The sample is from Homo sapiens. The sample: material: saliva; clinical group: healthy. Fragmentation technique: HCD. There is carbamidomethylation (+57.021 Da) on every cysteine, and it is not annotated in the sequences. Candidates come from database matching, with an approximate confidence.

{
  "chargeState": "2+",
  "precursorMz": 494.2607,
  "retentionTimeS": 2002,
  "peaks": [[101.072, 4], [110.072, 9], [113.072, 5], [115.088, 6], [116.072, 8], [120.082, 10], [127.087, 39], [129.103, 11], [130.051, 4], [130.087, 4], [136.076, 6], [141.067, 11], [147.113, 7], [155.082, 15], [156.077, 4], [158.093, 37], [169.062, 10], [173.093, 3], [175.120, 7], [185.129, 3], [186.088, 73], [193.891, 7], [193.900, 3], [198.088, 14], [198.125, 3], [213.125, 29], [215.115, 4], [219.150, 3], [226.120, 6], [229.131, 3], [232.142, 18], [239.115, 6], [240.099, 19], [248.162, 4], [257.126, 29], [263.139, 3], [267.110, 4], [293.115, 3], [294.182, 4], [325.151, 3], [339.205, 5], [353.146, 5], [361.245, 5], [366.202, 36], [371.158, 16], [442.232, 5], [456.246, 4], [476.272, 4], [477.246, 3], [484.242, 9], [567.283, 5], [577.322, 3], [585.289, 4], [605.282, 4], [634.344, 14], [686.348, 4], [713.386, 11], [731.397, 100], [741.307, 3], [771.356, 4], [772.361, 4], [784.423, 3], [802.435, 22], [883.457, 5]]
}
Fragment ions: 731.397 [y7]; 186.088 [b2]; 127.087 [PG-CO internal]; 158.093 [a2]; 366.202 [y7(2+)]; 257.126 [b3]; 802.435 [y8]; 240.099 [b3-NH3]; 371.158 [PGTD internal]; 155.082 [PG internal]; 634.344 [y6]; 129.103 [y1-H2O]; 713.386 [y7-H2O]; 169.062 [b2-NH3]; 484.242 [PGTDL internal]; 147.113 [y1]; 239.115 [b3-H2O]; 226.120 [APG internal]; 361.245 [y3]; 585.289 [PGTDLT internal]; 476.272 [y4]; 130.087 [y1-NH3]; 248.162 [y2]; 784.423 [y8-H2O]; 229.131 [a3]; 577.322 [y5]
Proposed sequence: NAAPGTDLTK 0.99
PTMs: none
Chemical formula: C41H70N12O16
Intensity explained: 68%
Bond coverage: 8 of 9
From protein: Keratin, type I cytoskeletal 24 (KRT24, Q2M2I5)
Protein positions: 303-312